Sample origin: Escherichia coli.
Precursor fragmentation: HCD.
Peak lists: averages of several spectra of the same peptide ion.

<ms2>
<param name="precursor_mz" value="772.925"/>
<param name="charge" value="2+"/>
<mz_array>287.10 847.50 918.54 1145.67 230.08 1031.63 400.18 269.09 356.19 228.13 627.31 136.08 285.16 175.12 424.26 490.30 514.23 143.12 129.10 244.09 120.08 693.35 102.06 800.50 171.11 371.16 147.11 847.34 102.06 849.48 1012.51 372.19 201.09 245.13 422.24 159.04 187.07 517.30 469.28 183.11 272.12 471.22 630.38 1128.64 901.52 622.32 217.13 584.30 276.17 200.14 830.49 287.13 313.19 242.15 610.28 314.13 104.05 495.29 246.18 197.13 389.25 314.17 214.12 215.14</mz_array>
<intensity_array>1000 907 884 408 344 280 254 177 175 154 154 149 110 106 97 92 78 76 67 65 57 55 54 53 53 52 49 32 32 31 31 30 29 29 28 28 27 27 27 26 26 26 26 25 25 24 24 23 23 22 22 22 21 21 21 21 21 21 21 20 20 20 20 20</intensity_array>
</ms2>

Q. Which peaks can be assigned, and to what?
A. 175.12 y1, 276.17 y2, 389.25 y3, 490.30 y4, 847.50 y7, 424.26 y7 2+, 918.54 y8, 1031.63 y9, 1145.67 y10, 159.04 b1, 230.08 b2, 287.10 b3, 400.18 b4, 514.23 b5, 627.31 b6, 901.52 y8-NH3, 1128.64 y10-NH3, 269.09 b3-H2O, 610.28 b6-NH3, 372.19 a4, 143.12 internal GL-CO, 171.11 internal GL, 197.13 internal IT-H2O, 200.14 internal LN-CO, 215.14 internal IT, 217.13 internal PF-CO, 228.13 internal LN, 242.15 internal AGL, 245.13 internal PF, 285.16 internal GLN, 356.19 internal AGLN, 120.08 F immonium

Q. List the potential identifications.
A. (carb)-DAGLNIAPFITLTR, 0.99